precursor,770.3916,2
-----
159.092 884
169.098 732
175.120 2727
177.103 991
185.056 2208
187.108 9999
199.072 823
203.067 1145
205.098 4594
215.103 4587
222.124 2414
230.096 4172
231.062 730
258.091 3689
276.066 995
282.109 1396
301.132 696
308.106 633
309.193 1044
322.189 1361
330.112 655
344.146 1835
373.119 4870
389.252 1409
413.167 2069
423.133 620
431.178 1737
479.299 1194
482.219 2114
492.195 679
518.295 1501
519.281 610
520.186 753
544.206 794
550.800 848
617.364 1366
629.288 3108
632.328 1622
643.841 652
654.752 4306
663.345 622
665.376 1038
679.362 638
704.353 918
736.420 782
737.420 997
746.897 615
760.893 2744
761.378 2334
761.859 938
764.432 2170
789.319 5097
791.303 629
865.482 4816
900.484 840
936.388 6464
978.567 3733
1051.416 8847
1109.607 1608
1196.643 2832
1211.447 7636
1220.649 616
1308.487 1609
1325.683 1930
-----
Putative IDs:
1. DVESMLTFVENKK (secure)
Formula: C67H110N16O23S
Mass error: +2.3 ppm
Intensity explained: 31%
Backbone bonds with an ion: 9 of 12
Neutral mass: 1538.769 Da
Stretches of unproven order: D1-V2, N11-K13
Fragment assignments: 187.108 is a2, 215.103 is b2, 344.146 is b3, 389.252 is y3, 413.167 is b4-H2O, 431.178 is b4, 518.295 is y4, 544.206 is b5-H2O, 617.364 is y5, 663.345 is y11++, 764.432 is y6, 865.482 is y7, 978.567 is y8, 1109.607 is y9, 1196.643 is y10, 1325.683 is y11

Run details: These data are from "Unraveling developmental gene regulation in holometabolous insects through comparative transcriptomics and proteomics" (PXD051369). Source species: Bombyx mori. Recorded for this sample: material: whole animal; time: pupa, day 3 post-pupation; stage: pupa. Proteins were digested with trypsin. The measurements used Orbitrap Exploris 480 as the mass spectrometer and HCD for fragmentation.